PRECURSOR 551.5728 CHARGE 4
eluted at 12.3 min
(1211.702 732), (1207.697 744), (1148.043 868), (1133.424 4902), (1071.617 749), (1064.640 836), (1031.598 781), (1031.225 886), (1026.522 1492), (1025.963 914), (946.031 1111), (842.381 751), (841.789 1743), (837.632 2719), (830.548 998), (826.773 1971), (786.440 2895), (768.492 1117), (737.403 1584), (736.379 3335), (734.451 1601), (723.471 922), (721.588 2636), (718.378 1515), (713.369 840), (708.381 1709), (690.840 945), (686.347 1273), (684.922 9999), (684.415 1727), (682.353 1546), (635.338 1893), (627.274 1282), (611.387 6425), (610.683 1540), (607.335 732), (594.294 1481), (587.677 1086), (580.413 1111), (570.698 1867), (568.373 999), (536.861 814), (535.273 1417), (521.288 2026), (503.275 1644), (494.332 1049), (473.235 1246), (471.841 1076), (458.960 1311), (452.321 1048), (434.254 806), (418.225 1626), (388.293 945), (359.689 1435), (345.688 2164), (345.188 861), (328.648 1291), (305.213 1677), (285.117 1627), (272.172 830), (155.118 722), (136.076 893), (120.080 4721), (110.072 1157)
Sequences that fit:
- (+304.21)-ESNTVFSFLGLK(+304.21)PR | 99%
Modified residues: a TMTpro tag on the N-terminus and a TMTpro tag on K12 | Formula: C89[13C]14H165N21[15N]4O27 | Calculated monoisotopic mass: 2202.2658 Da | Error: -1.7 ppm | Share of listed intensity explained: 37% | Backbone bonds with an ion: 8 of 13 | Organism: Homo sapiens | Precursor neutral mass: 2202.262 Da
Annotated peaks: 120.080 [imm F]; 272.172 [y2]; 305.213 [cleaved tag]; 434.254 [b1]; 494.332 [y6^2]; 503.275 [b2-18]; 521.288 [b2]; 607.335 [a3]; 611.387 [y8^2]; 635.338 [b3]; 684.922 [y9^2]; 708.381 [a4]; 718.378 [b4-18]; 734.451 [y10^2]; 736.379 [b4]

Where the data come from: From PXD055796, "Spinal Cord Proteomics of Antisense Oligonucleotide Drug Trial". Species sampled: Homo sapiens. Sample details: run type: fraction series; material: spinal cord tissue; extract: high-pH reversed-phase peptide fraction; fraction: 49. Enzymatic digestion was performed using trypsin. Setup: Orbitrap Astral, HCD.